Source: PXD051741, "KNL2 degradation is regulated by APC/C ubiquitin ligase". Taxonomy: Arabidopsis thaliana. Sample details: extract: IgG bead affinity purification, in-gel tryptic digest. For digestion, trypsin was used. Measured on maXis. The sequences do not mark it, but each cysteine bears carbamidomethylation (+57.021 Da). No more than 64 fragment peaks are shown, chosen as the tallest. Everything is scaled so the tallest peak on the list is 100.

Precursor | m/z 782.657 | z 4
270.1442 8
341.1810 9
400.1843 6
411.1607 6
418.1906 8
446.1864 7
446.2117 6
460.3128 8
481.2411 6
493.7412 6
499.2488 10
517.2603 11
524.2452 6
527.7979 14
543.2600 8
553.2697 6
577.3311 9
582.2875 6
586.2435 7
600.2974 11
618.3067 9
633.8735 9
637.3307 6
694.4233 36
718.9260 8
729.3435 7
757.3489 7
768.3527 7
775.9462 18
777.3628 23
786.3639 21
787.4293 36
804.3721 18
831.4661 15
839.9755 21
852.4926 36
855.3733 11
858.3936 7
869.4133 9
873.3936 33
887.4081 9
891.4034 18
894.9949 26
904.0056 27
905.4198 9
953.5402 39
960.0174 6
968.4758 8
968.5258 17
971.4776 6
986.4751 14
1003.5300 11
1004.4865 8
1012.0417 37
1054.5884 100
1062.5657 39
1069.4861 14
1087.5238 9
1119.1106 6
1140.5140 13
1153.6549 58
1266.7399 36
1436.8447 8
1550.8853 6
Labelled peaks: [(270.1442, "b3-H2O"), (341.1810, "b4-H2O"), (446.1864, "int. TSEQ"), (460.3128, "y4"), (499.2488, "b6-H2O"), (517.2603, "b6"), (527.7979, "y10++"), (577.3311, "y11++"), (600.2974, "b7-H2O"), (618.3067, "b7"), (633.8735, "y12++"), (694.4233, "y6"), (718.9260, "y14++"), (775.9462, "y15++"), (786.3639, "b9-H2O"), (804.3721, "b9"), (831.4661, "y16-NH3++"), (839.9755, "y16++"), (852.4926, "y8"), (873.3936, "b10-H2O"), (891.4034, "b10"), (894.9949, "y17-H2O++"), (904.0056, "y17++"), (953.5402, "y9"), (960.0174, "y18-NH3++"), (968.5258, "y18++"), (986.4751, "b11-H2O"), (1003.5300, "y19-NH3++"), (1004.4865, "b11"), (1012.0417, "y19++"), (1054.5884, "y10"), (1062.5657, "y20++"), (1087.5238, "b12-H2O"), (1119.1106, "y21++"), (1153.6549, "y11"), (1266.7399, "y12"), (1436.8447, "y14"), (1550.8853, "y15")]
Top hit: VTSASATGESLTSEQQNGLLVTTASPHSLLK (0.99)
Modified residues: none
Formula: C132H223N37O50
Calculated monoisotopic mass: 3126.6045 Da
Bond coverage: 18 of 30
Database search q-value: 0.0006
Order not fixed by the main ion series: V1-A6, G8-E9, G18-L19, A24-S25, P26-H27, S28-K31